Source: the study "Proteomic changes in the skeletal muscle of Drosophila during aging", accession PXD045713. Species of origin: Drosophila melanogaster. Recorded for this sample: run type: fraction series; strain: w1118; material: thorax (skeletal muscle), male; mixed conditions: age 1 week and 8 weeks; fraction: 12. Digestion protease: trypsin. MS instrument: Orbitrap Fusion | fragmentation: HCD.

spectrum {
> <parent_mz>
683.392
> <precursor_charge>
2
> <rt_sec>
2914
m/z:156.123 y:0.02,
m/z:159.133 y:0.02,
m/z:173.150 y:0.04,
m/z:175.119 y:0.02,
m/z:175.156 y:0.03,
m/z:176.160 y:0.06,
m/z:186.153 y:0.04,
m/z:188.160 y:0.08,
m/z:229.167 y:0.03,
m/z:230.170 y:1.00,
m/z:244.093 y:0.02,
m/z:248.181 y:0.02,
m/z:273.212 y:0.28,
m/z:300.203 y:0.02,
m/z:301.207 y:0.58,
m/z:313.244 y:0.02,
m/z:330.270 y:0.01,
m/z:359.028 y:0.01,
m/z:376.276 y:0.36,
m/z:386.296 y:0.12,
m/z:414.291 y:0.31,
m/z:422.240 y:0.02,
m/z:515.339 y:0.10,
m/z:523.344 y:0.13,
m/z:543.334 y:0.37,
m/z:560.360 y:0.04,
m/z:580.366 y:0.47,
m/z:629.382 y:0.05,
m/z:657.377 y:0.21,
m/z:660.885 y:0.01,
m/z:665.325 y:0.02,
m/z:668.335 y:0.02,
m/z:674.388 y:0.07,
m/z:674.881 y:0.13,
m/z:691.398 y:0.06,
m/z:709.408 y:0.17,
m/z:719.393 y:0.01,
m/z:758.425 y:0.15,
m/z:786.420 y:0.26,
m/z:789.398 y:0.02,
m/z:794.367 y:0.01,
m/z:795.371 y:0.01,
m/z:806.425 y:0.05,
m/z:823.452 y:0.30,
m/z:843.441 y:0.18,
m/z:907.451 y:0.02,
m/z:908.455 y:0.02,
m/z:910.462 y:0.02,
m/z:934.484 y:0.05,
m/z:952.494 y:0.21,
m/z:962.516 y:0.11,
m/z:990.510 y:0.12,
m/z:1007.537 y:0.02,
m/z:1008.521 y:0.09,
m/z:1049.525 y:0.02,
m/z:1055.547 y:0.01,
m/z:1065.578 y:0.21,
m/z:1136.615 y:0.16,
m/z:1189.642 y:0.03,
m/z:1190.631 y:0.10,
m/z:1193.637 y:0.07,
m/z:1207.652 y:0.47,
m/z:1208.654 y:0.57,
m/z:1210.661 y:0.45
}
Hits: {"[TMT6plex]-ALENEGFK[TMT6plex]": "99%"}
PTMs: a TMT 6/10/11-plex tag on the N-terminus and a TMT 6/10/11-plex tag on K8
Chemical formula: C56[13C]8H102N12[15N]2O18
Intensity explained: 70%
Bond coverage: 7 of 7
Protein's organism: Drosophila melanogaster
Explained peaks:
230.170,whole tag
244.093,int(EN)
273.212,a1
301.207,b1
376.276,y1
386.296,a2
414.291,b2
515.339,a3
523.344,y2
543.334,b3
580.366,y3
629.382,a4
657.377,b4
674.388,precursor-H2O^2
674.881,precursor-NH3^2
691.398,y4-H2O
709.408,y4
758.425,a5
786.420,b5
806.425,y5-NH3
823.452,y5
843.441,b6
934.484,y6-H2O
952.494,y6
962.516,a7
990.510,b7
1065.578,y7